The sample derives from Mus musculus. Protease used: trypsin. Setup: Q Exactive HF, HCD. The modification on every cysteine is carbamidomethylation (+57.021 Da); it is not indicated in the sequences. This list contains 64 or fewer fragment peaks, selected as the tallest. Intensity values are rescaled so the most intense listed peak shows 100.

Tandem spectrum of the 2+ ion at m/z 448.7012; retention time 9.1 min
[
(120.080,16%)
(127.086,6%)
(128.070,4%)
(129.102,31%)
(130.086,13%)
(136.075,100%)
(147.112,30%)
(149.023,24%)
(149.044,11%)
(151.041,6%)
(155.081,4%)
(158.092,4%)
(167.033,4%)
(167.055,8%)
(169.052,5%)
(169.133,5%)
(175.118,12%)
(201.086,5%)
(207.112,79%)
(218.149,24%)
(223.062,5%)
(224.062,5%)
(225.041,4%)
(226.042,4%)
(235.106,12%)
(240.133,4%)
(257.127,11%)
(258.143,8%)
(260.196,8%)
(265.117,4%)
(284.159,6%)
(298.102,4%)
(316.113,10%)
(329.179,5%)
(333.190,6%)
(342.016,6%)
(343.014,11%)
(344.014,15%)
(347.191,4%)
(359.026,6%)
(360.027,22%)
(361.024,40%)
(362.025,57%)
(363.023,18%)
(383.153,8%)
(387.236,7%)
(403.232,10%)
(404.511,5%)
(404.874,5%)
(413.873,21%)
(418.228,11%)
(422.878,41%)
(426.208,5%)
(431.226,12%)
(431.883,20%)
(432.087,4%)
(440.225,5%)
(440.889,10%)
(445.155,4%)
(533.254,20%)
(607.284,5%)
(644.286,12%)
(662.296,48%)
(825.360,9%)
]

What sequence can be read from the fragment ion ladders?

From precursor m/z 448.7012 and charge 2+, the neutral mass comes to 895.388 Da.

y series, C-terminal end first, starting from the mass of water plus a proton (19.018):
y1 147.112: +128.094 = K
y2 218.149: +71.037 = A
y3 347.191: +129.042 = E
y4 418.228: +71.037 = A
y5 533.254: +115.026 = D
y6 662.296: +129.042 = E
y7 825.360: +163.064 = Y
The whole peptide (MH+) lies 71.04 above the last y ion, matching A

Spectrum assigned to AYEDAEAK (calc. 895.392 Da).

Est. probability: 99%
Fragment matches: imm(Y) = 136.075, a2 = 207.112, y6 = 662.296, y1-H2O = 129.102, y1 = 147.112, y2 = 218.149, y5 = 533.254, y1-NH3 = 130.086, b2 = 235.106, y6-H2O = 644.286, y4 = 418.228, int. EDA = 316.113, y7 = 825.360, y3-H2O = 329.179, int. EDAE = 445.155, int. EDA-H2O = 298.102, y3 = 347.191